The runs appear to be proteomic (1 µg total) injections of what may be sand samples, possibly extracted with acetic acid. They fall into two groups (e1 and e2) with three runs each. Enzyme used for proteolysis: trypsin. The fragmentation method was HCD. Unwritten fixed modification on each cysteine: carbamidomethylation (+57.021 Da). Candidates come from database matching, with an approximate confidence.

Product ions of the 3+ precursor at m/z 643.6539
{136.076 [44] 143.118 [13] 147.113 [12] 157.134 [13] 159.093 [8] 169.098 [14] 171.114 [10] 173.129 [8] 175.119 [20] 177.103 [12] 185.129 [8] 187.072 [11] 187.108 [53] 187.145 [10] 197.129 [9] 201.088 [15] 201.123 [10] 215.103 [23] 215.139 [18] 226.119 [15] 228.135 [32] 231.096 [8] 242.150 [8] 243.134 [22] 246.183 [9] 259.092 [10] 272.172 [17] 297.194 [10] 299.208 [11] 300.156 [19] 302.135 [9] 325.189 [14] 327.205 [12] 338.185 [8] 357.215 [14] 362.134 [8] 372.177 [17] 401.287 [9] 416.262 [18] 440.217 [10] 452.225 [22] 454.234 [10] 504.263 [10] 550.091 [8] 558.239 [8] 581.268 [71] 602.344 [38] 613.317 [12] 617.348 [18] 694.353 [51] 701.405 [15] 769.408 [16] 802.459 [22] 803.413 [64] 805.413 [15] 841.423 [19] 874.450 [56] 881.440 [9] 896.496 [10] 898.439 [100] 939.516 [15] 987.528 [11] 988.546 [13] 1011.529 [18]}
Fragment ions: Imm-Y at 136.076 | y1 at 175.119 | a2 at 187.108 | b2 at 215.103 | internal GPA at 226.119 | internal AVE at 300.156 | internal VGPA at 325.189 | y2 at 338.185 | b5 at 440.217 | y3 at 452.225 | y4 at 581.268 | y5 at 694.353 | y6 at 841.423 | y7 at 898.439 | y8 at 1011.529
Proposed peptide: DVGPAVESYIGFIENYR
Reliability: confident
Molecular formula: C88H129N21O28
Error: +4.3 ppm
Intensity explained: 40%
Bonds covered: 10 of 16
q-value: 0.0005
Measured neutral mass: 1927.940 Da
Probably mixed in: GGLVEIEAVAIAGEIEEVK [z=3] - y1 at 147.113 | b3 at 228.135 | y2 at 246.183 | b4 at 327.205 | y5 at 617.348 | b8 at 769.408 | y7 at 803.413 | y8 at 874.450 | b10 at 939.516